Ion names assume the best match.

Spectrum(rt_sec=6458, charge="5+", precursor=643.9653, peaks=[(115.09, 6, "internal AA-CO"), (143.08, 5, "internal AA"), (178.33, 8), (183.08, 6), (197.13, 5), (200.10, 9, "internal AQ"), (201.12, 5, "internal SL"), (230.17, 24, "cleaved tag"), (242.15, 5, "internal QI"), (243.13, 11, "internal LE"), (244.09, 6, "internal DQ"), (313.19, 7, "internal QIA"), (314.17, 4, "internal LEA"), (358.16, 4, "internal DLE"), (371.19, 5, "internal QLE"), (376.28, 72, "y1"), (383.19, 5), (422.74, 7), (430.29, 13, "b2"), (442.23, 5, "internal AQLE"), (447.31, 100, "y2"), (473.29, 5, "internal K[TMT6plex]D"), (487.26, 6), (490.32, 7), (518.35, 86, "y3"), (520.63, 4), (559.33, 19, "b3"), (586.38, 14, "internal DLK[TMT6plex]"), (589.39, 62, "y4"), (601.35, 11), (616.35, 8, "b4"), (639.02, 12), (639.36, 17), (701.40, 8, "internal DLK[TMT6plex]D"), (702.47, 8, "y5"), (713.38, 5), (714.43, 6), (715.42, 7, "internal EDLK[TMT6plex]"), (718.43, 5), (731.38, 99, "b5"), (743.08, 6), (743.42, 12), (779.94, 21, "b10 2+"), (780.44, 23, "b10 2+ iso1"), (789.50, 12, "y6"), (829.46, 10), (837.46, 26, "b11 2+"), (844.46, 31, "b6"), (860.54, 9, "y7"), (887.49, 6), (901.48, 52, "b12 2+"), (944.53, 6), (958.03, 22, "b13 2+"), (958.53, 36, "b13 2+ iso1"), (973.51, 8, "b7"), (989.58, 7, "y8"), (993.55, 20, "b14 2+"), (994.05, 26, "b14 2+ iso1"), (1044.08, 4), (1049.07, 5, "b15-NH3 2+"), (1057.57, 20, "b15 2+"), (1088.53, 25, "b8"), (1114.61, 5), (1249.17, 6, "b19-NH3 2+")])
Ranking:
* [TMT6plex]-SLEGDLEDLK[TMT6plex]DQIAQLEASLAAAK[TMT6plex], 0.99
Mods: a TMT 6/10/11-plex tag on the N-terminus, a TMT 6/10/11-plex tag on K10 and a TMT 6/10/11-plex tag on K24
Precursor error: -0.1 ppm
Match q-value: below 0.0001
Measured neutral mass: 3214.790 Da
Stretches of unproven order: S1-L2, L9-K10

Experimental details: Organism of origin: Homo sapiens. Conditions of this sample: material: cultured cells. Digestion: trypsin. Instrument: Orbitrap Fusion Lumos; fragmentation: HCD.